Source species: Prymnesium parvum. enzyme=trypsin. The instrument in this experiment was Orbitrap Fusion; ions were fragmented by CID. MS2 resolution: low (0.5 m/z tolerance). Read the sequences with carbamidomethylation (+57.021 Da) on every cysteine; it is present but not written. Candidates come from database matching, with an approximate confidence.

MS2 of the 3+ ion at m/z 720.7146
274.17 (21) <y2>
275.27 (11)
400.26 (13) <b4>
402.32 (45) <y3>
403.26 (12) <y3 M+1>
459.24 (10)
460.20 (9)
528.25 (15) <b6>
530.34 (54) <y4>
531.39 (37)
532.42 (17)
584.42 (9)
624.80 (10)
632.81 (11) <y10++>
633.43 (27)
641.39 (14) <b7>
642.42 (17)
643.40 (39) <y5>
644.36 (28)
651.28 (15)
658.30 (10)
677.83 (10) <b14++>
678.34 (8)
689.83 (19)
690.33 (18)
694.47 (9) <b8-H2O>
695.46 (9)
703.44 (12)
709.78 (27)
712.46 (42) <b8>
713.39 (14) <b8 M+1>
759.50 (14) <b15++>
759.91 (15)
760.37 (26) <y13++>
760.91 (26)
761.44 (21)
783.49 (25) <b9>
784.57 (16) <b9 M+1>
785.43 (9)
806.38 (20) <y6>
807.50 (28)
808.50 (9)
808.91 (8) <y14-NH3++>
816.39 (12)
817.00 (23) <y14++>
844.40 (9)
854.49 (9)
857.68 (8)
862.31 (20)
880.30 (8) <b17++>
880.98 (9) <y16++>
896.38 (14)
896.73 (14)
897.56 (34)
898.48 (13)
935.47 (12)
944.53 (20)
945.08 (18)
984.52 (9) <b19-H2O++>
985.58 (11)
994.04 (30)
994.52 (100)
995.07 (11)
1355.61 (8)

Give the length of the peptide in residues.
Number of residues: 20.

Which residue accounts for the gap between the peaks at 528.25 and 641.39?
With a residue mass of 113.08, leucine or isoleucine (L/I) matches the gap of 113.14.

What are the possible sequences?
ISQAGALAALSDQQYLQQVR
Match confidence: near certain, 99%
Competing matches: none in contention